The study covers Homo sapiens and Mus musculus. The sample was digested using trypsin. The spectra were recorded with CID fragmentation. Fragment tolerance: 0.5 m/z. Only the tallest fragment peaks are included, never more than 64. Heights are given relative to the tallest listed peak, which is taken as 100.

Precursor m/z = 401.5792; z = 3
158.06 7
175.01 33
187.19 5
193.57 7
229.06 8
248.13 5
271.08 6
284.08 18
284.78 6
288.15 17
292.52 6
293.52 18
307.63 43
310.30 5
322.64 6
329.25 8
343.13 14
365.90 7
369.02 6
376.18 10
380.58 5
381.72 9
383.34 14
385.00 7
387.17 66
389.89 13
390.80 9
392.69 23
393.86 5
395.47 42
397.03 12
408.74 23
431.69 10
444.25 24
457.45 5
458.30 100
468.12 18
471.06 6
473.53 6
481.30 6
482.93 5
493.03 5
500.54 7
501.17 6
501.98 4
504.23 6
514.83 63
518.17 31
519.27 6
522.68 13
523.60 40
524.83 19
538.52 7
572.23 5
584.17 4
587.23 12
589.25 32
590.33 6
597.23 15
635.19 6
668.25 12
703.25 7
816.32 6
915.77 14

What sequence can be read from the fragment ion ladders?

Precursor record: m/z 401.5792 | charge 3+ | neutral mass 1201.716 Da.

y series, C-terminal residue first, counted from water plus a proton (19.018):
y1 175.01: +155.99 = R
y2 288.15: +113.14 = L/I
y3 387.17: +99.02 = V
y4 518.17: +131.00 = M
y5 589.25: +71.08 = A
The last y ion falls 613.47 short of MH+, which corresponds to a stretch that the mass alone does not identify

Together the steps give {613.47}AMVLR, with each open stretch written as its mass. I and L are not distinguished.

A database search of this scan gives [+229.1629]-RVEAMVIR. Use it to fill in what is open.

[+229.1629]-RVE weighs 613.375, for the gap of 613.47.
The whole peptide comes to 1201.717 Da, against 1201.716 measured.

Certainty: 99%
What each peak is: y1 = 175.01, y2 = 288.15, y3 = 387.17, y4 = 518.17, y5 = 589.25, b1²⁺ = 193.57, b3²⁺ = 307.63, b4²⁺ = 343.13, b5 = 816.32, b5²⁺ = 408.74, b6²⁺ = 458.30, b7²⁺ = 514.83, y2-NH3 = 271.08, y4-NH3 = 501.17, y5-NH3 = 572.23, b3-NH3 = 597.23, p-H2O³⁺ = 395.47, y4 iso1 = 519.27, y5 iso1 = 590.33